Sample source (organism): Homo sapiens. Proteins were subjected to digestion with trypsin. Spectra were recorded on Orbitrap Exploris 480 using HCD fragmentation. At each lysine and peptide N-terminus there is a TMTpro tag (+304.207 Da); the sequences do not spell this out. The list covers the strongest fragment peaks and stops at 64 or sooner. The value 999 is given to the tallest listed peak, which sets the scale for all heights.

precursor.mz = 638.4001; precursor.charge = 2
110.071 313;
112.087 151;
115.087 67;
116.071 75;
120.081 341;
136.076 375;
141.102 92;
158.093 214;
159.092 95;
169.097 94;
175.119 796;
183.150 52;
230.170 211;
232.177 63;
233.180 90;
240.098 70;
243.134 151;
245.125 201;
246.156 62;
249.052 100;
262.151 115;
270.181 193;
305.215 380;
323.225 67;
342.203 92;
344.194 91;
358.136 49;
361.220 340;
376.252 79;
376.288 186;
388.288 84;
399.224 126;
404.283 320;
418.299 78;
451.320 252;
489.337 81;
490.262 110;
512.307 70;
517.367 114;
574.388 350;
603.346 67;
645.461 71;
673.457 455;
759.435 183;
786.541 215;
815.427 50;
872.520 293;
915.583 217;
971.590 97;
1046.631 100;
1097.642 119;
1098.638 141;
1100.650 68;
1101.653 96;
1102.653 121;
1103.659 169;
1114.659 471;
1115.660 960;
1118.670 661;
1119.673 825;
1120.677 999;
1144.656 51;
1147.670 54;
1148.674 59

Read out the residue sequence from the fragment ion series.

The precursor has m/z 638.4001 and charge 2+, which gives a neutral mass of 1274.786 Da.

y ions read from the C-terminal end; the starting point is water plus a proton (19.018):
y1 175.119: +156.101 = R
y2 262.151: +87.032 = S
y3 361.220: +99.069 = V
y4 490.262: +129.042 = E
y5 603.346: +113.084 = L/I
y(n) 759.435: +156.089 = a gap that fits R, or G + V (order open)
y(n) 872.520: +113.085 = L/I
Last y ion to whole peptide (MH+): 403.27 = V with the terminal +304.21

With a proton (1.007) as the starting point, the b ladder from the N-terminus reads:
b1 404.283: +403.276 = V with the terminal +304.21
b2 517.367: +113.084 = L/I
b3 574.388: +57.021 = G
b4 673.457: +99.069 = V
b5 786.541: +113.084 = L/I
b6 915.583: +129.042 = E
Last b ion to whole peptide (MH+, less water): 342.20 = a gap that fits R + W (order open)

Calculated mass 1274.788 Da; matched peptide VLGVLEVSR. The mass differences alone cannot distinguish L from I.

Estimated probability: 0.99
Identified fragments: 175.119 -> y(1), 673.457 -> b(4), 305.215 -> tag ion, 574.388 -> b(3), 361.220 -> y(3), 404.283 -> b(1), 872.520 -> y(8), 915.583 -> b(6), 786.541 -> b(5), 158.093 -> y(1)-17, 245.125 -> y(2)-17, 270.181 -> internal-LGV, 376.288 -> a(1), 759.435 -> y(7), 112.087 -> imm. R-17, 399.224 -> internal-GVLE, 262.151 -> y(2), 517.367 -> b(2), 490.262 -> y(4), 342.203 -> internal-VLE, 344.194 -> y(3)-17, 645.461 -> a(4), 603.346 -> y(5)